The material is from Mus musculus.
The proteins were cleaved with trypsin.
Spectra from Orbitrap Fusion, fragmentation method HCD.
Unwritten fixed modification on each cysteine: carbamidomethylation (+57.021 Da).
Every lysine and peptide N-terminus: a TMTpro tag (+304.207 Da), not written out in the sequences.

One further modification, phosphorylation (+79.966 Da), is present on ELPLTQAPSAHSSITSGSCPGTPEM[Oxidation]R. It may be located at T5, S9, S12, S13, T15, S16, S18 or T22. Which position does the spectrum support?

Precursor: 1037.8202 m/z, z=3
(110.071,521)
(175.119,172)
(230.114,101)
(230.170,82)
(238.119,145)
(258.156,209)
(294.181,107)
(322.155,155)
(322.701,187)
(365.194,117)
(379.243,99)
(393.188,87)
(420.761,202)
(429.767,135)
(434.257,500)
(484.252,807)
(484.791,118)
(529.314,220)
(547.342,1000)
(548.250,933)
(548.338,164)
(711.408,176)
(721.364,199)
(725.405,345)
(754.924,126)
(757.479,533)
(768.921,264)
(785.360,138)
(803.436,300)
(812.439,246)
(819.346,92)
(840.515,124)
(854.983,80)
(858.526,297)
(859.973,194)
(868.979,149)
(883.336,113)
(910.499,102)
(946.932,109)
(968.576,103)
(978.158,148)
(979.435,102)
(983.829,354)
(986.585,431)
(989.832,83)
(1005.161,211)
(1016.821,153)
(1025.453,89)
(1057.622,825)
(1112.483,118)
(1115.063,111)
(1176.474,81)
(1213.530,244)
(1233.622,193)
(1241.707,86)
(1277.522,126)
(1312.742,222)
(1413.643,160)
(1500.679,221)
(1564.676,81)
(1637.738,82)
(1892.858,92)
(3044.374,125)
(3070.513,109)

Placement on T22 fits y7 at 883.336 and b19++ at 1115.063; placement on S18 does not. For y7 at 883.336 and b19++ at 1115.063, T22 gives a match and placement on S16 gives none. For y7 at 883.336 and b19++ at 1115.063, T22 gives a match and placement on T15 gives none. The modification sits at T22, so the peptide is ELPLTQAPSAHSSITSGSCPGT[Phospho]PEM[Oxidation]R.

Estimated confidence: 0.99
Peaks accounted for:
imm(H) 110.071
y1 175.119
int. TQ 230.114
y2-CH4SO 258.156
y2 322.155
y7-H3PO4++ 393.188
b1 434.257
y4-CH4SO 484.252
b2 547.342
y4 548.250
b11++ 725.405
b4 757.479
b12++ 768.921
y7-H3PO4 785.360
b13-H2O++ 803.436
b13++ 812.439
b5-H2O 840.515
b5 858.526
b14-H2O++ 859.973
b14++ 868.979
y7 883.336
b15-H2O++ 910.499
b6-H2O 968.576
b6 986.585
precursor-H3PO4+++ 1005.161
b7 1057.622
b19++ 1115.063
y11-H3PO4 1176.474
b22-H3PO4++ 1233.622
b9 1241.707
y12-H3PO4 1277.522
b10 1312.742
y15-H3PO4 1564.676